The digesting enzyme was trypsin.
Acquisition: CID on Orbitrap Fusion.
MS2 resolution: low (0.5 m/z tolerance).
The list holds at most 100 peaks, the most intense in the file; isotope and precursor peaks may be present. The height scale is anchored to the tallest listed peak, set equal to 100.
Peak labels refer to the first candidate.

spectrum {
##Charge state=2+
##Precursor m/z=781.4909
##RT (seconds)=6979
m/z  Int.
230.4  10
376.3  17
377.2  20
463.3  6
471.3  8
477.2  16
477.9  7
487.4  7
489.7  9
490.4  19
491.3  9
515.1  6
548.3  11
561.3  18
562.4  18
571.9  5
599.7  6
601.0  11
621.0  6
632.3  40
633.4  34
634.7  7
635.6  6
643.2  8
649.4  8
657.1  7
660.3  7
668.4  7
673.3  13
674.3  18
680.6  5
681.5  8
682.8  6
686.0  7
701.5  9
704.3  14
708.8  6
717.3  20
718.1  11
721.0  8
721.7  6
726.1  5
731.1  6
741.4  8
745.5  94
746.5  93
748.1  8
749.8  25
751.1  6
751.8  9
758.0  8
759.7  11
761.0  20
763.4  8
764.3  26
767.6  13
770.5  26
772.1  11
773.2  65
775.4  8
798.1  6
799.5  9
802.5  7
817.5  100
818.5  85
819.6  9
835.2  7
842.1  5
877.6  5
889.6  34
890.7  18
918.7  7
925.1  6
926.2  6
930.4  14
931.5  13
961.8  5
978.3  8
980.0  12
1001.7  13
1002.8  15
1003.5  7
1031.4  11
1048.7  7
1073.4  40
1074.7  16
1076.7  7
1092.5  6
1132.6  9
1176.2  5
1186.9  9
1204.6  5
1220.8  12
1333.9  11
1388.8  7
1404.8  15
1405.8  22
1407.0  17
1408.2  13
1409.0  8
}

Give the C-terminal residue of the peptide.
Lysine, i.e. K.

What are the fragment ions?
376.3 -> y1; 477.2 -> y2; 548.3 -> y3; 649.4 -> y4; 817.5 -> y6; 930.4 -> y7; 1001.7 -> y8; 377.2 -> b1; 490.4 -> b2; 561.3 -> b3; 632.3 -> b4; 745.5 -> b5

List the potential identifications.
[TMT6plex]-FLAALPATATK[TMT6plex]
Conf.: 99%
Other contenders: -

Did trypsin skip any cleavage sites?
The peptide contains none.

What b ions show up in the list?
b1, b2, b3, b4 and b5.

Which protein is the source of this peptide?
pyruvate dehydrogenase (NADP(+)) (B0F472), residues 312 to 322 (not unique: other genes encoding it, 1).

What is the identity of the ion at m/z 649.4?
m/z 649.4 represents y4, namely the last 4 residues (TATK), charge 1+.